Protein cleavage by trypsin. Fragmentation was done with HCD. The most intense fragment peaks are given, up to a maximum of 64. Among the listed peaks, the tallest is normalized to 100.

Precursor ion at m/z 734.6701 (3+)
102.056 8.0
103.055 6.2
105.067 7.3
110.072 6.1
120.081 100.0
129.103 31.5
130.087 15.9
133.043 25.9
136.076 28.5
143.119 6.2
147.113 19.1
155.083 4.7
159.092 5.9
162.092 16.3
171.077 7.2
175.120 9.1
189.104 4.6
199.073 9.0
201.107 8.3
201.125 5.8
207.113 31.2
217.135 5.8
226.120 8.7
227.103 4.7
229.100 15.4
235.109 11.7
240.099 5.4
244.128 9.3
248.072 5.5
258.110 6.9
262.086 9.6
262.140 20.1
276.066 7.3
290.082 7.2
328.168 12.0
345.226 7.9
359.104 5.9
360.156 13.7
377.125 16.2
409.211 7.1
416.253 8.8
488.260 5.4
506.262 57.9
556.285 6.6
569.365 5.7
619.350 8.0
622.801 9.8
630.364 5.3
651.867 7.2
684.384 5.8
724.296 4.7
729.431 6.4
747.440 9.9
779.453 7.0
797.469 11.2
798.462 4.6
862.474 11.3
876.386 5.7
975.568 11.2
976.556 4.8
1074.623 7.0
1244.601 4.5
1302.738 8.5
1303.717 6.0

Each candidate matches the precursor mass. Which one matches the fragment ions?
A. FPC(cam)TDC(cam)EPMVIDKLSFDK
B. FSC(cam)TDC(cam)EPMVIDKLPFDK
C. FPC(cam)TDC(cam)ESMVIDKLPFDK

FSC(cam)TDC(cam)EPMVIDKLPFDK, listed as B. A count of matched b and y ions gives 3 for A, 12 for B and 9 for C.

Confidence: 0.99
What each peak is: imm. E (102.06), imm. F (120.08), y1-H2O (129.10), y1-NH3 (130.09), imm. C(cam) (133.04), y1 (147.11), PM-CO internal (201.11), a2 (207.11), EP internal (227.10), PM internal (229.10), b2 (235.11), y2-H2O (244.13), SC(cam) internal (248.07), C(cam)T internal (262.09), y2 (262.14), DC(cam) internal (276.07), C(cam)E internal (290.08), PFD internal (360.16), b3-H2O (377.13), y3 (409.21), y4-H2O (488.26), y4 (506.26), PMVID internal (556.29), y5 (619.35), y11 2+ (651.87), PMVIDK internal (684.38), y6-H2O (729.43), y6 (747.44), y7 (862.47), y8 (975.57), y9 (1074.62), y11 (1302.74)